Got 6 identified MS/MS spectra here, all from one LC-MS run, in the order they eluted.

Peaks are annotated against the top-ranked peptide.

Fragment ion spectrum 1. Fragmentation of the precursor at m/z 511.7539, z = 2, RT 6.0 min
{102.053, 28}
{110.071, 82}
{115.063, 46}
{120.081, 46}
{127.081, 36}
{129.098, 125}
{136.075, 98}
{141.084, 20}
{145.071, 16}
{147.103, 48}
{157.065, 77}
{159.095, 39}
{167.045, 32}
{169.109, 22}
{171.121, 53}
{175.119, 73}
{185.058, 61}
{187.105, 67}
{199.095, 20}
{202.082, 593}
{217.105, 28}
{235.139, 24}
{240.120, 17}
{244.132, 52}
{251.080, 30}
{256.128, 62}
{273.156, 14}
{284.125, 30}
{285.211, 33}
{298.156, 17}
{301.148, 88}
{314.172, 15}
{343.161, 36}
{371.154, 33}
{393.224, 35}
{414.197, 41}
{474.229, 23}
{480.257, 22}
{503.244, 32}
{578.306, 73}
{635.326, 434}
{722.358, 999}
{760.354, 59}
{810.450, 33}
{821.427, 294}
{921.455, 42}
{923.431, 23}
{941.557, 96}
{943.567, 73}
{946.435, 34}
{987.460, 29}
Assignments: [(175.119, "y(1) +R"), (393.224, "y(3) +AF"), (578.306, "y(5) +GQ"), (635.326, "y(6) +G"), (722.358, "y(7) +S"), (821.427, "y(8) +V"), (202.082, "b(2) +SN"), (301.148, "b(3) +V"), (185.058, "b(2)-17"), (284.125, "b(3)-17"), (371.154, "b(4)-17"), (273.156, "a(3)"), (503.244, "p-17^2"), (244.132, "internal VSG"), (120.081, "imm F")]
Ranking:
- SNVSGGQAFR, secure, 99%
Share of listed intensity explained: 65%
Bonds covered: 6 of 9
Measured neutral mass: 1021.493 Da
Cleavage: one end was not made by the enzyme

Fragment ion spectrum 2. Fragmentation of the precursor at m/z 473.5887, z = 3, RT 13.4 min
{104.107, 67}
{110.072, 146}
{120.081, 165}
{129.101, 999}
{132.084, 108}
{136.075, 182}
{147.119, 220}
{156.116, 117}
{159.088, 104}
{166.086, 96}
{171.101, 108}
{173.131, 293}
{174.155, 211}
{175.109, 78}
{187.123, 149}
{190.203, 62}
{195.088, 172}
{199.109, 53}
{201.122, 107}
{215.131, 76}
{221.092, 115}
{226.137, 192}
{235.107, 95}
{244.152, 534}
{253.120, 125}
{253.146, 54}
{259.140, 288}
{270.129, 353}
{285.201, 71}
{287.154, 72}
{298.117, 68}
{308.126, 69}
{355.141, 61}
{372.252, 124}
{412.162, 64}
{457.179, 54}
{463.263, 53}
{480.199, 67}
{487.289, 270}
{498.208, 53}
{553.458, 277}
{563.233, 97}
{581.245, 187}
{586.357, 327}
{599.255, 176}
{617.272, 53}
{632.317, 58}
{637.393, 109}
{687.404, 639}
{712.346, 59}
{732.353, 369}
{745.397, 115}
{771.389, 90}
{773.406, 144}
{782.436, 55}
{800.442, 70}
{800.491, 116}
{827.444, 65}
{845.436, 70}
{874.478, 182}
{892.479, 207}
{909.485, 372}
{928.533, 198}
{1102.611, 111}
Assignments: [(487.289, "y(4)"), (586.357, "y(5) +V"), (687.404, "y(6) +T"), (800.491, "y(7) +L"), (1102.611, "y(11)"), (617.272, "b(6)"), (298.117, "b(2)-17"), (355.141, "b(3)-17"), (412.162, "b(4)-17"), (498.208, "b(5)-18"), (599.255, "b(6)-18"), (712.346, "b(7)-18"), (287.154, "a(2)")]
Ranking:
- QWGGSTLTVDKPK as its M+2 isotope, probable, 90%
Share of listed intensity explained: 20%
Bonds covered: 5 of 12
Measured neutral mass: 1417.744 Da (M+2 peak)

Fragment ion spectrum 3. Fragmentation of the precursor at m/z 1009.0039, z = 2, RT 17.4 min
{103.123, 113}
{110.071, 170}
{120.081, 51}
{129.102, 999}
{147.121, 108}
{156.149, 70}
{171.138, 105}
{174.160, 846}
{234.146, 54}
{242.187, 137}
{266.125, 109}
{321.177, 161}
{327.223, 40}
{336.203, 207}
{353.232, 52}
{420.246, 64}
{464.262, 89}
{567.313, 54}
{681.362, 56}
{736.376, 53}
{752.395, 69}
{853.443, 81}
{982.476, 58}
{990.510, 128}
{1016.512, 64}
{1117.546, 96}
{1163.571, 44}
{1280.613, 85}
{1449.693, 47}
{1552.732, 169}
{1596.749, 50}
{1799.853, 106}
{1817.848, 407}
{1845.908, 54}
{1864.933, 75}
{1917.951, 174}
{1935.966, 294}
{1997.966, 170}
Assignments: [(234.146, "y(2) +SK"), (321.177, "y(3) +S"), (420.246, "y(4) +V"), (567.313, "y(5) +F"), (681.362, "y(6) +N"), (752.395, "y(7) +A"), (853.443, "y(8) +T"), (1016.512, "y(9) +Y"), (1117.546, "y(10) +T"), (1280.613, "y(11) +Y"), (1552.732, "y(14) +GSQ"), (1817.848, "y(16) +HQ"), (336.203, "b(3) +VVH"), (464.262, "b(4) +Q"), (736.376, "b(7) +GSQ"), (1596.749, "b(14)"), (129.102, "y(1)-18"), (1799.853, "y(16)-18"), (982.476, "b(9)-18"), (110.071, "imm H"), (120.081, "imm F")]
Ranking:
- VVHQGSQYTYTANFVSSK as its M+1 isotope, probable, 90%
Share of listed intensity explained: 55%
Bonds covered: 13 of 17
Measured neutral mass: 2015.993 Da (M+1 peak)

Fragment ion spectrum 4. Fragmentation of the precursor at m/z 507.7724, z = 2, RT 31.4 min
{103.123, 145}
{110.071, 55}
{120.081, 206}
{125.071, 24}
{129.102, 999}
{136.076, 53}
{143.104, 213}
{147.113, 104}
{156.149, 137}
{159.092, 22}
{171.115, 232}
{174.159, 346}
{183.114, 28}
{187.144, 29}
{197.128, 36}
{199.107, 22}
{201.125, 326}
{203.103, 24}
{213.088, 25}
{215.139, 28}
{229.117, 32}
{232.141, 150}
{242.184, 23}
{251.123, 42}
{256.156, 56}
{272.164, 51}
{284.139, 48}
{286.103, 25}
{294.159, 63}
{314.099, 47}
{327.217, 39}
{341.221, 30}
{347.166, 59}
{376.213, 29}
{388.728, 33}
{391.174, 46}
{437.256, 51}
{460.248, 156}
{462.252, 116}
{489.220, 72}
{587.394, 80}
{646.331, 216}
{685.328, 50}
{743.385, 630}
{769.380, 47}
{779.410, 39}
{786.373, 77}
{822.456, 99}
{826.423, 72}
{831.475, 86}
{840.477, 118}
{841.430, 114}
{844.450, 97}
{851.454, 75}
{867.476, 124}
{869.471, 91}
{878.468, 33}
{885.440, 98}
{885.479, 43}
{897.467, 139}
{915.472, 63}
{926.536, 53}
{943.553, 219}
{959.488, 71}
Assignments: [(232.141, "y(2) +GR"), (347.166, "y(3) +D"), (460.248, "y(4) +L"), (646.331, "y(5) +W"), (743.385, "y(6) +P"), (915.472, "y(8) +AT"), (171.115, "b(2) +VA"), (272.164, "b(3) +T"), (826.423, "y(7)-18"), (897.467, "y(8)-18"), (159.092, "imm W")]
Ranking:
- VATPWLDGR, secure, 99%
Share of listed intensity explained: 26%
Bonds covered: 7 of 8
Measured neutral mass: 1013.530 Da
Cleavage: one end was not made by the enzyme

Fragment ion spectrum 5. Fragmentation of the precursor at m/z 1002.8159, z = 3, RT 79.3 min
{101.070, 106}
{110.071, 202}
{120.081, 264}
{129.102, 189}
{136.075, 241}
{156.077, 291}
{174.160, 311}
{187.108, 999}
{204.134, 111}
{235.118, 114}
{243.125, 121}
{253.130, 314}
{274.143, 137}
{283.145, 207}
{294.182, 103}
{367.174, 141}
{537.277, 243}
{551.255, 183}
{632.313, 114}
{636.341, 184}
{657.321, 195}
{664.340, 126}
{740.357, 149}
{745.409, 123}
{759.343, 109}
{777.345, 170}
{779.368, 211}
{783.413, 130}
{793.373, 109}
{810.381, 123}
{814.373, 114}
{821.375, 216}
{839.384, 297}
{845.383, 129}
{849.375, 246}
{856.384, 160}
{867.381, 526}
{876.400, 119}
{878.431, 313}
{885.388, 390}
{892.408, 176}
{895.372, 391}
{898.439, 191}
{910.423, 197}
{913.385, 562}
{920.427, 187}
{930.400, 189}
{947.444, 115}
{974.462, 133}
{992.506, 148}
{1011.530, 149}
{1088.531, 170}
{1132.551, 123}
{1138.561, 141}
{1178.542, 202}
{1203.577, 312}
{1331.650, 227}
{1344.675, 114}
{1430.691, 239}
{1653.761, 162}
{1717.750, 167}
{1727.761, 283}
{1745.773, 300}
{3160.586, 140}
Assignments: [(204.134, "y(2) +GK"), (632.313, "y(6)"), (745.409, "y(7) +L"), (1088.531, "y(10) +DDI"), (1203.577, "y(11) +D"), (1331.650, "y(12) +Q"), (1430.691, "y(13) +V"), (129.102, "y(1)-18"), (187.108, "y(2)-17"), (657.321, "y(12)-18^2"), (283.145, "a(2)"), (101.070, "imm Q"), (120.081, "imm F"), (136.075, "imm Y")]
Ranking:
- FYTSYDLIENQTVVQDDDILEDLAGK as its M+2 isotope, probable, 85%
Share of listed intensity explained: 26%
Bonds covered: 7 of 25
Measured neutral mass: 3005.426 Da (M+2 peak)

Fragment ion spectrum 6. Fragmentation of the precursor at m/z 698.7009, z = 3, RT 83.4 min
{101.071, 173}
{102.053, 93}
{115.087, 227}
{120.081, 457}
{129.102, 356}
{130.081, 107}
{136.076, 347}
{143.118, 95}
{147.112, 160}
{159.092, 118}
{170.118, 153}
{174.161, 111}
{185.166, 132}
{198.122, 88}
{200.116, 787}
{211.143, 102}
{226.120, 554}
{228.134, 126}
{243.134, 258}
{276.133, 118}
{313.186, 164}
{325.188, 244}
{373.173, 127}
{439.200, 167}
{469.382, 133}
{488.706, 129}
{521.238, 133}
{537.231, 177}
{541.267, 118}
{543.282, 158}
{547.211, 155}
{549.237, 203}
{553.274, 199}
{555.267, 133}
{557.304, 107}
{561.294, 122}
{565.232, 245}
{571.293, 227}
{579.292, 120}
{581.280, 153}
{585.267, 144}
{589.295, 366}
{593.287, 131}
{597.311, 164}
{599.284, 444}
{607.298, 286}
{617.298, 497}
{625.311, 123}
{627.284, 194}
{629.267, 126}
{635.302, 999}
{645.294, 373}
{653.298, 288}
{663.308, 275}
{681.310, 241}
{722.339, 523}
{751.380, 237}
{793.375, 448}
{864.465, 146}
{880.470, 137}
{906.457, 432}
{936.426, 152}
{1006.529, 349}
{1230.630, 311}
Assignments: [(147.112, "y(1) +K"), (635.302, "y(5)"), (722.339, "y(6) +S"), (793.375, "y(7) +A"), (906.457, "y(8) +L"), (1230.630, "y(11) +PQV"), (313.186, "b(3) +AQI"), (751.380, "b(6) +FQY"), (864.465, "b(7) +L"), (129.102, "y(1)-18"), (373.173, "y(3)-18"), (617.298, "y(5)-18"), (607.298, "y(11)-17^2"), (571.293, "b(5)-17"), (325.188, "internal PQV"), (439.200, "internal FQY"), (101.071, "imm Q"), (120.081, "imm F"), (136.076, "imm Y")]
Ranking:
- AQIFQYLPQVLASPFEDK, probable, 90%
Share of listed intensity explained: 42%
Bonds covered: 8 of 17
Measured neutral mass: 2093.081 Da
Cleavage: one end was not made by the enzyme

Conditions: Protein cleavage by trypsin.